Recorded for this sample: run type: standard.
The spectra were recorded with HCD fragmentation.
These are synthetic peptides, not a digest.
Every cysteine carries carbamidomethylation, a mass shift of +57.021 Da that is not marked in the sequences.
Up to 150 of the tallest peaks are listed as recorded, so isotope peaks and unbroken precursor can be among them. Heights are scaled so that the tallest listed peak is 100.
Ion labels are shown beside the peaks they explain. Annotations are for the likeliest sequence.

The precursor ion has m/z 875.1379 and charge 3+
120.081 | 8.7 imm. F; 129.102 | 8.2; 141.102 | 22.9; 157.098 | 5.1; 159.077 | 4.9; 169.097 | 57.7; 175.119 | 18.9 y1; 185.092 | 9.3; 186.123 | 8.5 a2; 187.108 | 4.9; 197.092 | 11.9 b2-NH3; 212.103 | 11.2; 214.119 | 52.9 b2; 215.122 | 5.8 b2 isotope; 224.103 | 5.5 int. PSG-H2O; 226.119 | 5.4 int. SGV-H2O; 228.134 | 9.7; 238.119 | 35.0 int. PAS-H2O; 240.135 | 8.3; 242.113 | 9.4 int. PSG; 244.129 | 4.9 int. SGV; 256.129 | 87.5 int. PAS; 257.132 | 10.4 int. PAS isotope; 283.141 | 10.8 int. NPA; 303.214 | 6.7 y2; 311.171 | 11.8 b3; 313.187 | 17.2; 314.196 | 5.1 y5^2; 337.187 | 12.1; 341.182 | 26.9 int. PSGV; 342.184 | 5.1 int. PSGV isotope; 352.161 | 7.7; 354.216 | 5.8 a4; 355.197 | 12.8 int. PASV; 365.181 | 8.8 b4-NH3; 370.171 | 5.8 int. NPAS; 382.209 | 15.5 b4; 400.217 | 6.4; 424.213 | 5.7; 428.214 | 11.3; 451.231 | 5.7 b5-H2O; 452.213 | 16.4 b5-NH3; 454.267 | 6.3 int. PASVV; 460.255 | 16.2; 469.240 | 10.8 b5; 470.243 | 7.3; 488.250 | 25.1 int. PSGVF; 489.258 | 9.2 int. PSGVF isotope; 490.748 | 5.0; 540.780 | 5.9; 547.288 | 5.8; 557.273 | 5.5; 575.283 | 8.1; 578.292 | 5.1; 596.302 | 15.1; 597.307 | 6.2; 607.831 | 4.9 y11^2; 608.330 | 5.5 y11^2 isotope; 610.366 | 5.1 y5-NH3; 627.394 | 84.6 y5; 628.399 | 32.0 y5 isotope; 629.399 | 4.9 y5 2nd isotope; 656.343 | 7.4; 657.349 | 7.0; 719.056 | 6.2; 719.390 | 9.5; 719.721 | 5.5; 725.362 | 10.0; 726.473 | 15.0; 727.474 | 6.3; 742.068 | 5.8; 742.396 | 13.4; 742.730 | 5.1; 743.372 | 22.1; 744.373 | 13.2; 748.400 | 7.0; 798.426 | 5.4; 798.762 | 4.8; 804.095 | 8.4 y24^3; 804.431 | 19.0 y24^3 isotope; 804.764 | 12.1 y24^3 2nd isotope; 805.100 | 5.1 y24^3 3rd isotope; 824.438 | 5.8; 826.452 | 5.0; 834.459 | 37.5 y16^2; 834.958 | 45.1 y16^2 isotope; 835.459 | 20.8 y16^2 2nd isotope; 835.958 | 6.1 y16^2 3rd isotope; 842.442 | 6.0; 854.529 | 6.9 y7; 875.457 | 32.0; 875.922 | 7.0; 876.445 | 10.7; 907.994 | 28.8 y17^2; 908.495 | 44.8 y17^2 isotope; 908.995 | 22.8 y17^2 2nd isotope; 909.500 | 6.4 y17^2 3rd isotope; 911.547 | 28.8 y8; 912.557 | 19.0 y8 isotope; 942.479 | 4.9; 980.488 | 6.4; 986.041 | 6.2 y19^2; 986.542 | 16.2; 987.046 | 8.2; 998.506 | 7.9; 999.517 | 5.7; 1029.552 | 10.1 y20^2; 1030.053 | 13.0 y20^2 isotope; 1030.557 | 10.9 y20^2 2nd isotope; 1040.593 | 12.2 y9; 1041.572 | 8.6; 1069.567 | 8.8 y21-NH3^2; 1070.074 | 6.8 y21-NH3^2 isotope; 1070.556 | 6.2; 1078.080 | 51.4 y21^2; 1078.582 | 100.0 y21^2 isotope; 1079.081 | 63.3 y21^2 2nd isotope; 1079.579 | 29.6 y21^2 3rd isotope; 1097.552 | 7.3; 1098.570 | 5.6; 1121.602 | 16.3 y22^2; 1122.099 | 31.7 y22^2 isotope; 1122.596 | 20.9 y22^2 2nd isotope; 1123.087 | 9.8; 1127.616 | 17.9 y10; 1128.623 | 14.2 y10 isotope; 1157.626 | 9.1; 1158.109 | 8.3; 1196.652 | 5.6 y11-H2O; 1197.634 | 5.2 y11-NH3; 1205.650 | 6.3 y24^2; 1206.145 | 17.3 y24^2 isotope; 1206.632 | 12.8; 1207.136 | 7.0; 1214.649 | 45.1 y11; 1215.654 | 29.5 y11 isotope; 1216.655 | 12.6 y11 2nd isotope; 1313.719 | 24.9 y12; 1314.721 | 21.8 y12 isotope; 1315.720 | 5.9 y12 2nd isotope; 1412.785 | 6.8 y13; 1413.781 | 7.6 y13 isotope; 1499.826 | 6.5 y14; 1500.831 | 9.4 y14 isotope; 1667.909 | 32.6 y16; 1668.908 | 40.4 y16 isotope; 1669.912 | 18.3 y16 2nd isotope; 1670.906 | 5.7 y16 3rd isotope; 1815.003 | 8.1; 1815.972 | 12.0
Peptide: VNPASPSGVFPASVVSSEGQVPNLKR (90%)
Modifications: none
Elemental formula: C115H187N33O37
Theoretical neutral mass: 2622.3766 Da
Precursor mass error: +5.8 ppm
Measured neutral mass: 2622.392 Da
Order not fixed by the main ion series: V1-N2, G8-V9, P11-A12, Q20-V21, P22-L24